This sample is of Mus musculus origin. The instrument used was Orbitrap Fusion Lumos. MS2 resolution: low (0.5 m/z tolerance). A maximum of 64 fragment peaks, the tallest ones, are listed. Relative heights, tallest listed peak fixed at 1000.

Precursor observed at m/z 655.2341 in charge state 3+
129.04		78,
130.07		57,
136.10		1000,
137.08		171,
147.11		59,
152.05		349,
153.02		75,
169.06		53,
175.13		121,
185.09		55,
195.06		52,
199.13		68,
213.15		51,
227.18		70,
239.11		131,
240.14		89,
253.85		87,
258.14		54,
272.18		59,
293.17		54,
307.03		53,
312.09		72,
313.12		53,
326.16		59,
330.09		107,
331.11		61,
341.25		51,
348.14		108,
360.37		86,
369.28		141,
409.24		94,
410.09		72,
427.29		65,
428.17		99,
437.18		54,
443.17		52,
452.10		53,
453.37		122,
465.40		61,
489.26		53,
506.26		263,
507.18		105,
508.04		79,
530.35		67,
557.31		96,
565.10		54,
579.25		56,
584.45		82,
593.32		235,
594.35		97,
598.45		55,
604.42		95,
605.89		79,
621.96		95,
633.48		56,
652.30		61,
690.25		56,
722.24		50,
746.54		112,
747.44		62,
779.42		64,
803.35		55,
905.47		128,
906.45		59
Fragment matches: y1 = 175.13; b2 = 239.11; y4++ = 253.85; b3 = 326.16; y3 = 409.24; b4 = 427.29; y9-H3PO4++ = 453.37; y4-NH3 = 489.26; y4 = 506.26; y4 M+1 = 507.18; b10-H2O++ = 584.45; y5 = 593.32; y5 M+1 = 594.35; b11++ or y16+++ = 621.96; y7 = 779.42; y9-H3PO4 = 905.47; y9-H3PO4 M+1 = 906.45
Candidate: THSTS(+79.97)S(+79.97)SIGS(+79.97)GESPFSR
How sure: 0.30
Alternatives: THSTS(+79.97)SS(+79.97)IGS(+79.97)GESPFSR - 0.25; THSTSS(+79.97)S(+79.97)IGS(+79.97)GESPFSR - 0.20; something unlisted - 0.25